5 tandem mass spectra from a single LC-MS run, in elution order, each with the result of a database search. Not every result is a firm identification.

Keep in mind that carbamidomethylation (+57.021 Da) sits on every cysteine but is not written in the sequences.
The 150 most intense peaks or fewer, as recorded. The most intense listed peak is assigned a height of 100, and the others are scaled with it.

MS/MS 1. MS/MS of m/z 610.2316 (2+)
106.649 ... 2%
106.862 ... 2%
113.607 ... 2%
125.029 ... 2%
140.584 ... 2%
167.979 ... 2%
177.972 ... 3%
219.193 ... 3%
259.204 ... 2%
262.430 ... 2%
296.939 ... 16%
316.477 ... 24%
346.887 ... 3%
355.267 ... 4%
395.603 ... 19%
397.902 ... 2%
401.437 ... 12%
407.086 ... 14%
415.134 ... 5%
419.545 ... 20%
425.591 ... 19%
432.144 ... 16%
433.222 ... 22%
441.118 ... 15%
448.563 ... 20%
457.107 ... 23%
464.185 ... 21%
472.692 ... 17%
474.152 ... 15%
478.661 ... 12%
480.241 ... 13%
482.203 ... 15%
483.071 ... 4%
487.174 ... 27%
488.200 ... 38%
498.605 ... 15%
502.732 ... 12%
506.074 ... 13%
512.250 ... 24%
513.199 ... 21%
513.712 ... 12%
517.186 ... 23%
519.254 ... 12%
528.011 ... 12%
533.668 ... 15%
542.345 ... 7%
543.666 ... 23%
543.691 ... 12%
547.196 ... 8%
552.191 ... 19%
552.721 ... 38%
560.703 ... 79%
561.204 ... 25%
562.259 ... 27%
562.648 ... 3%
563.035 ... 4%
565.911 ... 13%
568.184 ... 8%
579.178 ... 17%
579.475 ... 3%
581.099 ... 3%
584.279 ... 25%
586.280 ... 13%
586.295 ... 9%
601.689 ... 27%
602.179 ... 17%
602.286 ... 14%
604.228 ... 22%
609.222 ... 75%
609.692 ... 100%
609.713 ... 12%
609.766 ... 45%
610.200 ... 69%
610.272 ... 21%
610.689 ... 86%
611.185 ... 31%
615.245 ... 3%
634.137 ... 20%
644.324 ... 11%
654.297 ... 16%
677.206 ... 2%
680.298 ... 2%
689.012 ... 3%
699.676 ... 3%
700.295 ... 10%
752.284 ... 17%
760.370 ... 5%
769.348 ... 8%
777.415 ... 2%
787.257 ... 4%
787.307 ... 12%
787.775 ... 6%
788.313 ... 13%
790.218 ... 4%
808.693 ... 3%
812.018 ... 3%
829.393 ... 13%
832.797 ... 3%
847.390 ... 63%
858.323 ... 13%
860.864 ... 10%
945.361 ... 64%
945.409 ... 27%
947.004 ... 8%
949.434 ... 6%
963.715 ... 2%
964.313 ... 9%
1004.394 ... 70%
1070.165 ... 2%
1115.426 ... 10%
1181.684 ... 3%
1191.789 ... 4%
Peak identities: {"945.361": "y8", "847.390": "y8-H3PO4", "464.185": "y8-H2O^2", "602.286": "y5-H3PO4", "858.323": "y7", "787.307": "y6", "519.254": "y4", "415.134": "b4-H2O", "760.370": "y7-H3PO4"}
Ranked matches:
  NCSAST[+79.9663]SQER - 65%
  NCSAS[+79.9663]TSQER - 20%

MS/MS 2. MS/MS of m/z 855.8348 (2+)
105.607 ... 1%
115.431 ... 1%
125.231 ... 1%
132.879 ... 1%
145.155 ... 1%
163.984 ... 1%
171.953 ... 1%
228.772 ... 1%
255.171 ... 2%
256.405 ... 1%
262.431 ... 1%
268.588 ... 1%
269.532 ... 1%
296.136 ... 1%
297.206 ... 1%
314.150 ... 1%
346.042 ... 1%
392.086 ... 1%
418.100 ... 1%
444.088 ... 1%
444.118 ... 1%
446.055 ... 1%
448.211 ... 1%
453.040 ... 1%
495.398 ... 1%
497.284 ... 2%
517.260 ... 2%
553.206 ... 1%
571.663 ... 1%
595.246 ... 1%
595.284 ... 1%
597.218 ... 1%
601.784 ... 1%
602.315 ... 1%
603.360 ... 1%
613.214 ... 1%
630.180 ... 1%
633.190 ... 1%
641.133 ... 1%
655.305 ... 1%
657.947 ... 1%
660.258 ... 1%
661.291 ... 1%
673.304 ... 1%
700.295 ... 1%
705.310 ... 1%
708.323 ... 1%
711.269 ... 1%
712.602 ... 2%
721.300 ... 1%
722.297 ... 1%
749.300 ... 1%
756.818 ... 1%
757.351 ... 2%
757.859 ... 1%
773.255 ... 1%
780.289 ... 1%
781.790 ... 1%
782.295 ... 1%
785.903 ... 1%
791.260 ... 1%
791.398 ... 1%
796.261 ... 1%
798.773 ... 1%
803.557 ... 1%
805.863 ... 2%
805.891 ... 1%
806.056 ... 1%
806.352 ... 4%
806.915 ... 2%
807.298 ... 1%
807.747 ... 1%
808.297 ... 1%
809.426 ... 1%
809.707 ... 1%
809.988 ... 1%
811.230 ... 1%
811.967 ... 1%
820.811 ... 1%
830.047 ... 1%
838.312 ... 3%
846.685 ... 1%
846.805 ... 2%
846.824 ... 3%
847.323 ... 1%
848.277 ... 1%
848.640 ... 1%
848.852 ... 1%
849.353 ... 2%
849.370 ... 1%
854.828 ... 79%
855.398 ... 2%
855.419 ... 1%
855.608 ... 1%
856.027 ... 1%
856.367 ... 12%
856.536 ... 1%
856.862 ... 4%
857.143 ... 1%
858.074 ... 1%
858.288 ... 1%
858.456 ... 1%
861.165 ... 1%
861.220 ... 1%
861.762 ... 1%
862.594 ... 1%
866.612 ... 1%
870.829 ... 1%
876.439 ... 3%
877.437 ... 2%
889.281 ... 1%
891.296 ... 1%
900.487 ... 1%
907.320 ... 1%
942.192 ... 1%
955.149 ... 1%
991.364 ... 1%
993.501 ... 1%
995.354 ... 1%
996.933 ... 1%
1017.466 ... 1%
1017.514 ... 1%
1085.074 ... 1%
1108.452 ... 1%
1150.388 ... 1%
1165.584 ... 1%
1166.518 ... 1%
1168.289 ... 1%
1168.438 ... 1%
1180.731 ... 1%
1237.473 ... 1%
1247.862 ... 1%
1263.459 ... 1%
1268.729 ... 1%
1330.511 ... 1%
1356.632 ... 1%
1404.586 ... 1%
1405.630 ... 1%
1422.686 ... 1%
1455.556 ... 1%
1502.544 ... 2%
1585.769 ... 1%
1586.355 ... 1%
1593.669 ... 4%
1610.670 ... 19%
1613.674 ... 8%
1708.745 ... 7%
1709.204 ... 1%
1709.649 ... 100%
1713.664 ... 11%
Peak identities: {"846.824": "precursor-H2O^2", "1502.544": "y14", "296.136": "b3", "1263.459": "b12", "721.300": "y7", "595.246": "b6", "448.211": "y4", "708.323": "b7", "847.323": "precursor-H2O^2 iso1", "1404.586": "y14-H3PO4"}
Ranked matches:
  AHSSPDLDS[+79.9663]GSEEDGK - 80%
  AHSS[+79.9663]PDLDSGSEEDGK - 5%
From protein: Leucine-rich repeats and immunoglobulin-like domains protein 3 (LRIG3, Q6UXM1)

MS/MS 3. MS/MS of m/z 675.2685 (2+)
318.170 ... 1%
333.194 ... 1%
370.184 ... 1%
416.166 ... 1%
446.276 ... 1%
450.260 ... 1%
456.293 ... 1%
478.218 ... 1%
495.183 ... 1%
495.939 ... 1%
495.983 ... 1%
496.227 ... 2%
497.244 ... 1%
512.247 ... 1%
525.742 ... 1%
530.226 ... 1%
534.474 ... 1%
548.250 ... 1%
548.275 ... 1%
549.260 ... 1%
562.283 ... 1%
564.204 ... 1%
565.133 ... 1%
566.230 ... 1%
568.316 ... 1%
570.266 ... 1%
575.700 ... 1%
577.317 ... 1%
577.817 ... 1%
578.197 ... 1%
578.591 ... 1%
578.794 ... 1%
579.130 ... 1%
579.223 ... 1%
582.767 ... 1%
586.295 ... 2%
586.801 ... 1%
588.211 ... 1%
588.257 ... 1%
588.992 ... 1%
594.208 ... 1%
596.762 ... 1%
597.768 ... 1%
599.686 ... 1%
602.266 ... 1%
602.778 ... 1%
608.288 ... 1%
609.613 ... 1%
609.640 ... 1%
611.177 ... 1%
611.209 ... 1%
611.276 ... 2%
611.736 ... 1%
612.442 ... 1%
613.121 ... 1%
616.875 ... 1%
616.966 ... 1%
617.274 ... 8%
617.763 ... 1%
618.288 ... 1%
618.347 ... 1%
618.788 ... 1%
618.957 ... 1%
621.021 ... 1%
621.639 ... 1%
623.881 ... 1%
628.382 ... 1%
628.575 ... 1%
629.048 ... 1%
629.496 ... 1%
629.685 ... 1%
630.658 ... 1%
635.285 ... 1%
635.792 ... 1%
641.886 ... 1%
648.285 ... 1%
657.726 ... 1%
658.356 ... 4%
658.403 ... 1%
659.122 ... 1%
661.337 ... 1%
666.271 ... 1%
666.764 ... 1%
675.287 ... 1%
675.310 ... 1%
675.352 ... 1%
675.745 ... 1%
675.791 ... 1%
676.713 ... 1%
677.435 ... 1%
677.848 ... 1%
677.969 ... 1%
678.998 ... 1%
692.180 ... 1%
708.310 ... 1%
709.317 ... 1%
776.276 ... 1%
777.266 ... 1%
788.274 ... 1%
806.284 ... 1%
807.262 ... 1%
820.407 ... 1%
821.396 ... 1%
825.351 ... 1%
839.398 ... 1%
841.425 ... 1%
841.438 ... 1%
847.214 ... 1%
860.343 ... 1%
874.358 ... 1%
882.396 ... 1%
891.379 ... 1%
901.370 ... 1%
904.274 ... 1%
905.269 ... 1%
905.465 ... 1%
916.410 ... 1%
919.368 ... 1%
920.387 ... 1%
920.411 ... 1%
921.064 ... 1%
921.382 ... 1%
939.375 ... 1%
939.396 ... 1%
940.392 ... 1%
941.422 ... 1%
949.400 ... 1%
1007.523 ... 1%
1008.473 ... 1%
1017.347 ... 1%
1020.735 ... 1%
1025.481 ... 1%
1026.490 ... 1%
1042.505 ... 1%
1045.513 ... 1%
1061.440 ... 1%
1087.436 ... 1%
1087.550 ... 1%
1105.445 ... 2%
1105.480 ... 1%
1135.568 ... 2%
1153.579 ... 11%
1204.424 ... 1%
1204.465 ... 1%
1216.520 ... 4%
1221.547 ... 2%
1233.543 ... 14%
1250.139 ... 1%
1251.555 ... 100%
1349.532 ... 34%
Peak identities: {"1349.532": "precursor", "658.356": "y5", "1105.445": "b10-H3PO4", "806.284": "b8-H3PO4", "594.208": "b6-H3PO4", "333.194": "y2", "919.368": "b9-H3PO4", "446.276": "y3", "666.271": "precursor-H2O^2", "825.351": "y6", "841.425": "y8-H3PO4", "548.250": "y9^2", "1017.347": "b9", "666.764": "precursor-NH3^2", "370.184": "b4-H3PO4", "921.382": "y8-H2O", "692.180": "b6", "904.274": "b8", "939.396": "y8", "582.767": "y10-H2O^2"}
Ranked matches:
  S[+79.9663]SRGGS[+79.9663]PDLWK - 45%
  SS[+79.9663]RGGS[+79.9663]PDLWK - 30%
  S[+79.9663]S[+79.9663]RGGSPDLWK - 10%
From protein: Chromosome alignment-maintaining phosphoprotein 1 (CHAMP1, Q96JM3)

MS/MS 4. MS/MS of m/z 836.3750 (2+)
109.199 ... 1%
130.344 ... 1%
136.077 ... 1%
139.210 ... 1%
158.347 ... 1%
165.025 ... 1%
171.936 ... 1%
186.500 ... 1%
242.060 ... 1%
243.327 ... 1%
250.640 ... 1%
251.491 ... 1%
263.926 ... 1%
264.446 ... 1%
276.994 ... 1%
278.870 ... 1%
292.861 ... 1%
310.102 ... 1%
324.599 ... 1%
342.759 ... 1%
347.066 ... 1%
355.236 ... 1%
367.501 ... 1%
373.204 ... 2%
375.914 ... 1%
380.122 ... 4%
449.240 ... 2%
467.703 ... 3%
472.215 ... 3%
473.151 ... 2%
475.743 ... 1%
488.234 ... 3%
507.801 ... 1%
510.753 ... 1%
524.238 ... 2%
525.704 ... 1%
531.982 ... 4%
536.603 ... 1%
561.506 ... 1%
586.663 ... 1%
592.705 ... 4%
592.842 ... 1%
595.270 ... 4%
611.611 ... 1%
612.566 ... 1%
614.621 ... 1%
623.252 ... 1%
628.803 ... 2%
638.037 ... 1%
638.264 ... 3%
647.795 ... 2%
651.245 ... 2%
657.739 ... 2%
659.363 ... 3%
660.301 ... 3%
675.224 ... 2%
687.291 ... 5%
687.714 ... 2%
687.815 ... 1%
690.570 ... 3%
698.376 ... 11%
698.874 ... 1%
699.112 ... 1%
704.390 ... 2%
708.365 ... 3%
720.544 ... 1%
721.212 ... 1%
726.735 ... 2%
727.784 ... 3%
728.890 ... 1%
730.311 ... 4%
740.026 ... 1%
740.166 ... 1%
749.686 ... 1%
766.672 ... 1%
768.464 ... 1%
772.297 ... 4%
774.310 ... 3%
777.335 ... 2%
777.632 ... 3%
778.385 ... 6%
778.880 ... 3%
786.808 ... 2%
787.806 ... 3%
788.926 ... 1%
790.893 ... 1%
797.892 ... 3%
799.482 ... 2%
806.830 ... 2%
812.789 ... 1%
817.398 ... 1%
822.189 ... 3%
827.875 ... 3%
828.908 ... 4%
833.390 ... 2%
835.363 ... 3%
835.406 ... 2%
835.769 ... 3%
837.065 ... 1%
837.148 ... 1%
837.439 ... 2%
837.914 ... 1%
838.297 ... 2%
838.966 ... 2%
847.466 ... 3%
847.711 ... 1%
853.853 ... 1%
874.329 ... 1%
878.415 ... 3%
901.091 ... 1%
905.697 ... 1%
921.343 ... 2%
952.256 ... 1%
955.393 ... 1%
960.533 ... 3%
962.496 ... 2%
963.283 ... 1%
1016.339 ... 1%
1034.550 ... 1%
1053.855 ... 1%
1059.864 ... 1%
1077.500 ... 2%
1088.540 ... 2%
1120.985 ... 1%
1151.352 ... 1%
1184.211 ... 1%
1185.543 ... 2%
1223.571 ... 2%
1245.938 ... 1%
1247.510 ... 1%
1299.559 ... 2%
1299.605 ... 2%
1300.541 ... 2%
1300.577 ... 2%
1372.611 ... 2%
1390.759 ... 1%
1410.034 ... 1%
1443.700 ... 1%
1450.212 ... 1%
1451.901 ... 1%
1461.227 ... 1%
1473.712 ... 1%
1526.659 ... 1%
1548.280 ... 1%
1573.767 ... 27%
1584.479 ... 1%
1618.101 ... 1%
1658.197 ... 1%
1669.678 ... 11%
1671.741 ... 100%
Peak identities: {"698.376": "y6", "595.270": "b4", "827.875": "precursor-NH3^2", "488.234": "y4", "373.204": "y3", "1077.500": "y9", "1372.611": "y11", "1299.559": "b10"}
Ranked matches:
  WLKS[+79.9663]PTT[+79.9663]PIDPEK - 70%
  WLKS[+79.9663]PT[+79.9663]TPIDPEK - 20%
From protein: Calmodulin-regulated spectrin-associated protein 2 (CAMSAP2, Q08AD1)

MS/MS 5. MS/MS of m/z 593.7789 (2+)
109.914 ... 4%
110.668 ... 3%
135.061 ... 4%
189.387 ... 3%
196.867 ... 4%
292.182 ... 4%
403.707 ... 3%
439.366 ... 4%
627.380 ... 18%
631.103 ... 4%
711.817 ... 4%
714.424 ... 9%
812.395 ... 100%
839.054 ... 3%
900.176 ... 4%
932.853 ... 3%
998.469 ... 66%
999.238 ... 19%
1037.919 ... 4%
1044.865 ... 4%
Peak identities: {"812.395": "y7", "998.469": "y8", "627.380": "y6-H3PO4", "714.424": "y7-H3PO4"}
Ranked matches:
  STWSQLS[+79.9663]AVK - 55%

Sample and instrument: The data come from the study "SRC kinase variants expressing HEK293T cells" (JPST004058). Material from Homo sapiens was analysed. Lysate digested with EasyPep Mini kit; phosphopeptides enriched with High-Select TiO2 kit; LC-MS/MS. Experimental condition: strain: HEK293T; material: cell lysate; extract: TiO2 phosphopeptide enrichment. Enzyme: trypsin.